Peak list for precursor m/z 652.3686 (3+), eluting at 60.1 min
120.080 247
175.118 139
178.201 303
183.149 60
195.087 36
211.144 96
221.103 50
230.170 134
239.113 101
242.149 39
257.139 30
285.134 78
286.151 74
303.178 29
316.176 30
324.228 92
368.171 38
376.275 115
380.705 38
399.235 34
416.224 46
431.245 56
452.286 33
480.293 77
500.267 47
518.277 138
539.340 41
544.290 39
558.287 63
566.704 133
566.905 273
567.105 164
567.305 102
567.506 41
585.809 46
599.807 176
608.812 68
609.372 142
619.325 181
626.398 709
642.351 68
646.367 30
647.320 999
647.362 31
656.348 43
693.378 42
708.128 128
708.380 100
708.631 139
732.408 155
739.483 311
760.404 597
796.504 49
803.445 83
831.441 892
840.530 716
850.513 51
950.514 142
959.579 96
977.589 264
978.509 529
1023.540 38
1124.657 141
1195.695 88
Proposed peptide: [TMT6plex]-GGSSEIAFHTIPLIQR (0.99)
Modified residues: a TMT 6/10/11-plex tag on the N-terminus | Precursor error: +0.0 ppm | Intensity explained: 79% | Bond coverage: 11 of 15 | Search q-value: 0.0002 | From protein: All-trans-retinol 13,14-reductase (Retsat, Q64FW2) | Location: 293-308 | Taxon: Mus musculus | Stretches of unproven order: G1-S3, P12-I14
Fragment assignments:
647.320: b5
831.441: b7
840.530: y7
626.398: y5
760.404: b6
978.509: b8
739.483: y6
977.589: y8
120.080: imm. F
619.325: a5
599.807: b10-18(2+)
732.408: a6
609.372: y5-17
950.514: a8
1124.657: y9
175.118: y1
518.277: b4
230.170: intact tag
239.113: int HT
211.144: int IP
959.579: y8-18
324.228: int IPL
1195.695: y10
803.445: a7
285.134: int FH
480.293: y8-18(2+)
286.151: y2-17
608.812: b10(2+)
558.287: b9(2+)
183.149: int IP-28
431.245: b3
221.103: int HT-18
500.267: b4-18
656.348: b11-18(2+)
242.149: int IQ
399.235: y3-17
452.286: int PLIQ
257.139: int FH-28
646.367: precursor-18(3+)
303.178: y2

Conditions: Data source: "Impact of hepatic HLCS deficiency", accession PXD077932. Source species: Mus musculus. Conditions of this sample: run type: fraction series; material: liver; genotype: Hlcs floxed; time: 24 h fasted; tmt mix: eGFP-injected control and iCre-injected Hlcs liver knockout; fraction: 6. The peptides result from digestion with trypsin. Instrument = Orbitrap Fusion Lumos; fragmentation = HCD.